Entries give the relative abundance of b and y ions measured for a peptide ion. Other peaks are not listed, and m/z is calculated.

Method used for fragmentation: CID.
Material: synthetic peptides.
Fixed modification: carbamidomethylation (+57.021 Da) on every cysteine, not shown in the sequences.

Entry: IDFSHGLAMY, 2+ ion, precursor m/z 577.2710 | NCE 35
peak 182.081 / 30.0 y1+
peak 229.118 / 6.0 b2+
peak 313.122 / 27.0 y2+
peak 376.187 / 1.0 b3+
peak 384.159 / 14.0 y3+
peak 421.214 / 4.0 b8++
peak 463.219 / 10.0 b4+
peak 486.734 / 46.0 b9++
peak 497.243 / 2.0 y4+
peak 520.729 / 4.0 y9++
peak 554.264 / 16.0 y5+
peak 600.278 / 3.0 b5+
peak 657.299 / 3.0 b6+
peak 691.323 / 2.0 y6+
peak 770.383 / 41.0 b7+
peak 778.355 / 4.0 y7+
peak 841.420 / 56.0 b8+
peak 925.424 / 17.0 y8+
peak 972.461 / 100.0 b9+
peak 1040.451 / 3.0 y9+

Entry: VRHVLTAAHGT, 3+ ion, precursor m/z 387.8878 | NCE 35
peak 120.066 / 1.8 y1+
peak 177.087 / 3.6 y2+
peak 197.121 / 1.8 b3++
peak 246.656 / 27.3 b4++
peak 256.177 / 3.6 b2+
peak 279.138 / 9.1 y6++
peak 303.198 / 100.0 b5++
peak 314.146 / 9.1 y3+
peak 335.680 / 9.1 y7++
peak 353.722 / 16.4 b6++
peak 393.236 / 30.9 b3+
peak 424.759 / 10.9 b8++
peak 456.220 / 21.8 y5+
peak 492.304 / 74.6 b4+
peak 493.288 / 41.8 b9++
peak 521.799 / 10.9 b10++
peak 531.794 / 3.6 y10++
peak 557.268 / 89.1 y6+
peak 605.388 / 10.9 b5+
peak 670.352 / 12.7 y7+
peak 848.510 / 3.6 b8+

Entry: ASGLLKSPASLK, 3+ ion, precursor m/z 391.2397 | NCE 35
peak 159.076 / 14.0 b2+
peak 258.163 / 16.0 y5++
peak 285.684 / 4.0 b6++
peak 301.679 / 13.0 y6++
peak 329.182 / 9.0 b4+
peak 347.229 / 3.0 y3+
peak 365.727 / 6.0 y7++
peak 413.245 / 4.0 b9++
peak 418.266 / 3.0 y4+
peak 422.269 / 26.0 y8++
peak 442.266 / 4.0 b5+
peak 478.811 / 7.0 y9++
peak 507.321 / 100.0 y10++
peak 515.319 / 10.0 y5+
peak 550.837 / 32.0 y11++
peak 570.361 / 3.0 b6+
peak 602.351 / 7.0 y6+
peak 657.393 / 4.0 b7+

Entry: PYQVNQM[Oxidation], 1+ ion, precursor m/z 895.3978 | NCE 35
peak 261.123 / 3.0 b2+
peak 294.112 / 5.0 y2+
peak 389.182 / 43.0 b3+
peak 408.155 / 32.0 y3+
peak 488.250 / 41.0 b4+
peak 507.223 / 20.0 y4+
peak 602.293 / 45.0 b5+
peak 635.282 / 27.0 y5+
peak 730.352 / 100.0 b6+
peak 798.345 / 5.0 y6+

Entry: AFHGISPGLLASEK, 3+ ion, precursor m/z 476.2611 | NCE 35
peak 274.158 / 22.0 y5++
peak 276.155 / 2.0 y2+
peak 307.158 / 2.0 b6++
peak 330.700 / 8.0 y6++
peak 356.172 / 10.0 b3+
peak 363.187 / 26.0 y3+
peak 384.195 / 9.0 b8++
peak 407.737 / 58.0 y8++
peak 434.225 / 100.0 y4+
peak 440.737 / 76.0 b9++
peak 451.253 / 13.0 y9++
peak 497.279 / 69.0 b10++
peak 526.277 / 8.0 b5+
peak 532.798 / 30.0 b11++
peak 547.309 / 74.0 y5+
peak 576.314 / 4.0 b12++
peak 613.309 / 29.0 b6+
peak 640.835 / 3.0 b13++
peak 660.393 / 7.0 y6+
peak 717.414 / 13.0 y7+
peak 767.383 / 16.0 b8+
peak 814.467 / 4.0 y8+
peak 880.468 / 27.0 b9+

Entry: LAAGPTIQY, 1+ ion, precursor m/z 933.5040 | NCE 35
peak 310.140 / 6.0 y2+
peak 313.187 / 3.0 b4+
peak 423.224 / 3.0 y3+
peak 511.287 / 16.4 b6+
peak 621.324 / 47.8 y5+
peak 624.372 / 100.0 b7+
peak 678.346 / 64.2 y6+
peak 749.383 / 86.6 y7+
peak 752.430 / 79.1 b8+
peak 820.420 / 4.5 y8+

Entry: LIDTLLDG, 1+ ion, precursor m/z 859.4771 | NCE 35
peak 304.150 / 1.0 y3+
peak 342.202 / 8.0 b3+
peak 417.234 / 2.0 y4+
peak 443.250 / 39.0 b4+
peak 518.282 / 4.0 y5+
peak 556.334 / 100.0 b5+
peak 633.309 / 6.0 y6+
peak 669.418 / 91.0 b6+
peak 784.445 / 96.0 b7+

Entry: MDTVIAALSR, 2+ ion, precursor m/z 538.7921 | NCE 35
peak 175.119 / 3.0 y1+
peak 247.075 / 11.0 b2+
peak 262.151 / 21.0 y2+
peak 315.700 / 2.0 y6++
peak 348.122 / 11.0 b3+
peak 375.235 / 24.0 y3+
peak 415.758 / 3.0 y8++
peak 446.272 / 41.0 y4+
peak 447.191 / 30.0 b4+
peak 517.309 / 70.0 y5+
peak 560.275 / 23.0 b5+
peak 630.393 / 100.0 y6+
peak 631.312 / 44.0 b6+
peak 702.349 / 17.0 b7+
peak 729.462 / 19.0 y7+
peak 815.433 / 18.0 b8+
peak 830.509 / 29.0 y8+
peak 902.465 / 5.0 b9+
peak 945.536 / 7.0 y9+

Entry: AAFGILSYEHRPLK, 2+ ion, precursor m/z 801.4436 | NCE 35
peak 260.197 / 2.1 y2+
peak 290.150 / 2.1 b3+
peak 347.171 / 14.6 b4+
peak 357.250 / 21.9 y3+
peak 460.255 / 18.8 b5+
peak 471.761 / 2.1 y7++
peak 513.351 / 24.0 y4+
peak 515.277 / 4.2 y8++
peak 545.272 / 11.5 b10++
peak 571.819 / 24.0 y9++
peak 573.340 / 9.4 b6+
peak 623.322 / 16.7 b11++
peak 628.362 / 8.3 y10++
peak 650.410 / 64.6 y5+
peak 656.872 / 20.8 y11++
peak 660.372 / 4.2 b7+
peak 671.849 / 6.2 b12++
peak 728.391 / 38.5 b13++
peak 730.406 / 52.1 y12++
peak 765.925 / 9.4 y13++
peak 779.452 / 35.4 y6+
peak 823.435 / 2.1 b8+
peak 942.516 / 39.6 y7+
peak 952.477 / 9.4 b9+
peak 1029.548 / 100.0 y8+
peak 1089.536 / 19.8 b10+
peak 1142.632 / 76.0 y9+
peak 1245.637 / 58.3 b11+
peak 1255.716 / 5.2 y10+
peak 1312.737 / 8.3 y11+
peak 1342.690 / 4.2 b12+
peak 1455.774 / 4.2 b13+
peak 1459.806 / 1.0 y12+

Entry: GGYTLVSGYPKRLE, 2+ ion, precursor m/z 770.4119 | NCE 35
peak 278.114 / 1.0 b3+
peak 379.161 / 5.0 b4+
peak 417.246 / 9.0 y3+
peak 431.743 / 2.0 y7++
peak 475.259 / 9.0 y8++
peak 492.245 / 10.0 b5+
peak 524.793 / 8.0 y9++
peak 545.341 / 8.0 y4+
peak 562.293 / 6.0 b11++
peak 581.335 / 10.0 y10++
peak 591.314 / 7.0 b6+
peak 631.859 / 21.0 y11++
peak 640.343 / 17.0 b12++
peak 642.393 / 68.0 y5+
peak 678.346 / 8.0 b7+
peak 696.885 / 25.0 b13++
peak 713.390 / 8.0 y12++
peak 735.367 / 6.0 b8+
peak 741.901 / 5.0 y13++
peak 805.457 / 15.0 y6+
peak 862.478 / 48.0 y7+
peak 898.430 / 10.0 b9+
peak 949.510 / 100.0 y8+
peak 995.483 / 1.0 b10+
peak 1048.579 / 44.0 y9+
peak 1123.578 / 1.0 b11+
peak 1161.663 / 10.0 y10+
peak 1262.710 / 2.0 y11+
peak 1279.679 / 2.0 b12+

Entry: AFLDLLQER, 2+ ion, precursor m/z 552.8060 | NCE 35
peak 175.119 / 5.0 y1+
peak 219.113 / 44.0 b2+
peak 304.162 / 31.0 y2+
peak 332.197 / 25.0 b3+
peak 432.220 / 79.0 y3+
peak 443.753 / 58.0 y7++
peak 447.224 / 27.0 b4+
peak 517.287 / 10.0 y8++
peak 545.304 / 72.0 y4+
peak 560.308 / 25.0 b5+
peak 658.388 / 32.0 y5+
peak 673.392 / 59.0 b6+
peak 773.415 / 98.0 y6+
peak 801.451 / 25.0 b7+
peak 886.499 / 100.0 y7+
peak 930.493 / 11.0 b8+

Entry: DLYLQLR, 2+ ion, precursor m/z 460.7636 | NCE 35
peak 175.119 / 3.0 y1+
peak 229.118 / 33.0 b2+
peak 288.203 / 12.0 y2+
peak 346.708 / 26.0 y5++
peak 392.182 / 30.0 b3+
peak 416.262 / 24.0 y3+
peak 505.266 / 13.0 b4+
peak 529.346 / 51.0 y4+
peak 633.324 / 6.0 b5+
peak 692.409 / 100.0 y5+
peak 746.408 / 5.0 b6+

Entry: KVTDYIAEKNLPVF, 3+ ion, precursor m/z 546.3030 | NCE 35
peak 166.086 / 4.0 y1+
peak 360.700 / 2.0 b6++
peak 362.207 / 14.0 y3+
peak 396.219 / 1.0 b7++
peak 423.740 / 1.0 y7++
peak 444.245 / 1.0 b4+
peak 459.258 / 5.0 y8++
peak 460.740 / 2.0 b8++
peak 475.292 / 2.0 y4+
peak 515.800 / 3.0 y9++
peak 524.787 / 8.0 b9++
peak 607.309 / 2.0 b5+
peak 638.351 / 49.0 b11++
peak 686.877 / 4.0 b12++
peak 717.429 / 2.0 y6+
peak 720.393 / 4.0 b6+
peak 736.411 / 100.0 b13++
peak 791.430 / 1.0 b7+
peak 846.472 / 2.0 y7+
peak 917.509 / 1.0 y8+
peak 920.472 / 2.0 b8+

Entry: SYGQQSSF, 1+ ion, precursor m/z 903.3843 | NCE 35
peak 308.124 / 4.0 b3+
peak 436.183 / 21.0 b4+
peak 468.209 / 43.0 y4+
peak 564.241 / 79.0 b5+
peak 596.267 / 9.0 y5+
peak 651.273 / 70.0 b6+
peak 653.289 / 74.0 y6+
peak 738.305 / 100.0 b7+
peak 816.352 / 5.0 y7+